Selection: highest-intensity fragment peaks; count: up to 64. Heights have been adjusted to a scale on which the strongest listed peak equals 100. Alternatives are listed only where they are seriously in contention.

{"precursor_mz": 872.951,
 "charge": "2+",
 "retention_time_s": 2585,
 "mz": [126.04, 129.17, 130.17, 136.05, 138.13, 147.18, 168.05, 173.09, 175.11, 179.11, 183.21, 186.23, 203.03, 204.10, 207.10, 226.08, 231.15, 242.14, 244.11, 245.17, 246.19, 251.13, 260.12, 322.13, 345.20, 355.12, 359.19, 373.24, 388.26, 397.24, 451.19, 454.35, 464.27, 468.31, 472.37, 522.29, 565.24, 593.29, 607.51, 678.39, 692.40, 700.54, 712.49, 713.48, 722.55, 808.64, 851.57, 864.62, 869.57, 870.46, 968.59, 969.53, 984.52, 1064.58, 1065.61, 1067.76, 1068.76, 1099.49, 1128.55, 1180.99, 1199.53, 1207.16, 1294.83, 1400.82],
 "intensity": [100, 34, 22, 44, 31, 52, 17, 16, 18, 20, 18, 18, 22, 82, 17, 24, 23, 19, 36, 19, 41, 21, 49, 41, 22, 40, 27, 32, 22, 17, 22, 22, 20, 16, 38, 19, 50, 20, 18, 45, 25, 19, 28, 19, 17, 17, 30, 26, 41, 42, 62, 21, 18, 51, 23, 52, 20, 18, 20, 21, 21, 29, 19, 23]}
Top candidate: (+43.01)-YDENLVVHDIMLLK
Match confidence: 90%
PTMs: carbamylation on the N-terminus
Monoisotopic mass: 1743.8866 Da
Share of listed intensity explained: 37%
Bonds covered: 11 of 13
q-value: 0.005
Protein: Chymase (Cma1, P21844)
Location: 102-115
Protein's organism: Mus musculus
Fragment annotation: 968.59 is y8, 147.18 is y1, 1067.76 is y9, 565.24 is b4, 260.12 is y2, 678.39 is b5, 136.05 is imm Y, 322.13 is b2, 869.57 is y7, 129.17 is y1-H2O, 373.24 is y3, 712.49 is y12^2, 451.19 is b3, 969.53 is y8 M+1, 1068.76 is y9 M+1, 179.11 is a1, 1128.55 is b9, 1294.83 is y11, 242.14 is y2-H2O, 207.10 is b1

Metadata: Sample organism: Mus musculus. Sample details: strain: C57BL/6J; material: sciatic nerve myelin fraction (pooled nerves); extract: myelin isolated by sucrose gradient ultracentrifugation. The sample was digested using trypsin. Acquisition: HCD on Orbitrap Fusion Lumos. Fragment m/z values are accurate only to about 0.5.